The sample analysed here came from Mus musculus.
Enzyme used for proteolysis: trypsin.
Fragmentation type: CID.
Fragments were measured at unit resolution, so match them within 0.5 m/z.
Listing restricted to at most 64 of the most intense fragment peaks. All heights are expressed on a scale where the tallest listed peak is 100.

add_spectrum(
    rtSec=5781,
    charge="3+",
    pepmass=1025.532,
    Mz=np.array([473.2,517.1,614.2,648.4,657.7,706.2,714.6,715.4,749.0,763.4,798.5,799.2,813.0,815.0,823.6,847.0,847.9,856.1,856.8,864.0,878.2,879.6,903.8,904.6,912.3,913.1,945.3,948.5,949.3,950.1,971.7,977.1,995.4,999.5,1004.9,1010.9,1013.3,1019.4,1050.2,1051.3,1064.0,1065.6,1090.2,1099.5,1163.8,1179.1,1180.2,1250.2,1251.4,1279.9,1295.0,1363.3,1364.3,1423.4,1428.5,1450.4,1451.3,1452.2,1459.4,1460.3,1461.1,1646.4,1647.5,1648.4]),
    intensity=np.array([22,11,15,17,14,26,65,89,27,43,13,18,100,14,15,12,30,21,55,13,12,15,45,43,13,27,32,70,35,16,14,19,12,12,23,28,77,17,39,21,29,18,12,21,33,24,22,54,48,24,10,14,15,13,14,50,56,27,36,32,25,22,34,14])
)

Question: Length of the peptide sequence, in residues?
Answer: Its length is 25 residues.

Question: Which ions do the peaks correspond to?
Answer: 749.0 = y6, 878.2 = y7 +E, 1050.2 = y9 +TA, 1179.1 = y10 +E, 1250.2 = y11 +A, 1363.3 = y12 +I, 1646.4 = y15 +PVS, 823.6 = y15++, 1065.6 = y20++, 1279.9 = y22++ +AK[+229.1629], 517.1 = b3 +[+229.1629]-GTE, 945.3 = b5 +AK[+229.1629], 473.2 = b5++, 614.2 = b8++ +PGQ, 657.7 = b9++ +S, 1428.5 = b10 +N, 714.6 = b10++, 763.4 = b11++ +P, 813.0 = b12++ +V, 856.8 = b13++ +S, 913.1 = b14++ +I, 948.5 = b15++ +A, 1013.3 = b16++ +E, 1064.0 = b17++ +T, 1163.8 = b19++ +AE, 903.8 = b14-H2O++, 1099.5 = b7 or b18++, 1450.4 = y13 or b24++, 1019.4 = parent-H2O+++, 1051.3 = y9 isotope, 1180.2 = y10 isotope, 1364.3 = y12 isotope

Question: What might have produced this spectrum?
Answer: [+229.1629]-GTEAK[+229.1629]PGQSNPVSIAETAETC[+57.0215]IAER
Posterior probability: 99%

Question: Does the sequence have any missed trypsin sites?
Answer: Zero missed sites.